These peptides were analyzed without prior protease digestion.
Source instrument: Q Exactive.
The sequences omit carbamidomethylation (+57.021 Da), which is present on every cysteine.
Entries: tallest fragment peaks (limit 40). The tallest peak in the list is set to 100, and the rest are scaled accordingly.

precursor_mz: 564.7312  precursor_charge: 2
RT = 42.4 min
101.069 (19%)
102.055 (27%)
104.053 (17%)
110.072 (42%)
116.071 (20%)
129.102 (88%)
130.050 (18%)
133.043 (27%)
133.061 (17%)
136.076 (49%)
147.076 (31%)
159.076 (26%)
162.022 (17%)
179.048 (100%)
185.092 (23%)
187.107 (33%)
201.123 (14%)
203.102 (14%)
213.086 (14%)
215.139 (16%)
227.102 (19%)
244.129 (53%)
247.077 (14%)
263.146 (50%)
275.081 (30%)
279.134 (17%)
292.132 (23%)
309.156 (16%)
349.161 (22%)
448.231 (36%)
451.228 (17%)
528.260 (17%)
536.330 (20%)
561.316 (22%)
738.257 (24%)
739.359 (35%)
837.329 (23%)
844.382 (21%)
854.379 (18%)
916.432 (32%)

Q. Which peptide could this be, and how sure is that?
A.
  NCDPNHVIC (confidence 0.99)

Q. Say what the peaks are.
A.
y1	179.048
y2	292.132
y4	528.260
y6	739.359
y7	854.379
b2	275.081
b6	738.257
b7	837.329
PNH internal	349.161
PNHV internal	448.231
PNHVI internal	561.316
immonium H	110.072
immonium C(cam)	133.043

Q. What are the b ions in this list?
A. b2, b6 and b7.

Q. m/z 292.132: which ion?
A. The peak at m/z 292.132 is y2: the last 2 residues (IC), charge 1+.

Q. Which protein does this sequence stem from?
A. Sulfotransferase (Sult6b2, B7ZWN4), residues 226 to 234.